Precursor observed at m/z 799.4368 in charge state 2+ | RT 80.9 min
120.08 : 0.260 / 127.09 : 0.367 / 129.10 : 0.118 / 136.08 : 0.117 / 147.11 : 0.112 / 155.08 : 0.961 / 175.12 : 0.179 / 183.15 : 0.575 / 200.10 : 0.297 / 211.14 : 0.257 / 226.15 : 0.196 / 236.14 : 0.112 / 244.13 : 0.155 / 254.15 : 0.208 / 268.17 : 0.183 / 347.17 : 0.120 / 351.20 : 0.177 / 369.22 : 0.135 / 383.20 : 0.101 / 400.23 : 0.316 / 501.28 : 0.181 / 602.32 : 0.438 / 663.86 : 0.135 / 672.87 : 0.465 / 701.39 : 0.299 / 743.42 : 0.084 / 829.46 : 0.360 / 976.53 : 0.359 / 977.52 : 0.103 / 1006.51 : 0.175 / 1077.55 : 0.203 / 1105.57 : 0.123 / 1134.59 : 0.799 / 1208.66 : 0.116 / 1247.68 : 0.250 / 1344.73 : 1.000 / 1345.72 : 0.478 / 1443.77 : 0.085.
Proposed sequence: GPVPLGTFQVTTPQR (prob. 0.99)
Chemical formula: C72H116N20O21
Calculated monoisotopic mass: 1596.8624 Da
Error: -2.1 ppm
Backbone bonds with an ion: 12 of 14
Order not fixed by the main ion series: G1-P2, P13-Q14
Peaks accounted for:
120.08 : 0.260 [Imm-F] / 127.09 : 0.367 [a2] / 129.10 : 0.118 [n/a] / 136.08 : 0.117 [n/a] / 147.11 : 0.112 [n/a] / 155.08 : 0.961 [b2] / 175.12 : 0.179 [y1] / 183.15 : 0.575 [internal PL-CO] / 200.10 : 0.297 [n/a] / 211.14 : 0.257 [internal PL] / 226.15 : 0.196 [a3] / 236.14 : 0.112 [b3-H2O] / 244.13 : 0.155 [n/a] / 254.15 : 0.208 [b3] / 268.17 : 0.183 [internal PLG] / 347.17 : 0.120 [n/a] / 351.20 : 0.177 [b4] / 369.22 : 0.135 [internal PLGT] / 383.20 : 0.101 [y3-NH3] / 400.23 : 0.316 [y3] / 501.28 : 0.181 [y4] / 602.32 : 0.438 [y5] / 663.86 : 0.135 [y12-H2O^2+] / 672.87 : 0.465 [y12^2+] / 701.39 : 0.299 [y6] / 743.42 : 0.084 [n/a] / 829.46 : 0.360 [y7] / 976.53 : 0.359 [y8] / 977.52 : 0.103 [n/a] / 1006.51 : 0.175 [n/a] / 1077.55 : 0.203 [y9] / 1105.57 : 0.123 [n/a] / 1134.59 : 0.799 [y10] / 1208.66 : 0.116 [n/a] / 1247.68 : 0.250 [y11] / 1344.73 : 1.000 [y12] / 1345.72 : 0.478 [n/a] / 1443.77 : 0.085 [y13].

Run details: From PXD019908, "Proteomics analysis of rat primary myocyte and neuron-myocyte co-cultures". The sample is from Rattus norvegicus. The sample: material: neonatal cardiomyocyte and sympathetic neuron co-culture cells; treatment: co-culture with sympathetic stellate neurons. Enzyme: trypsin. Which instrument? Q Exactive.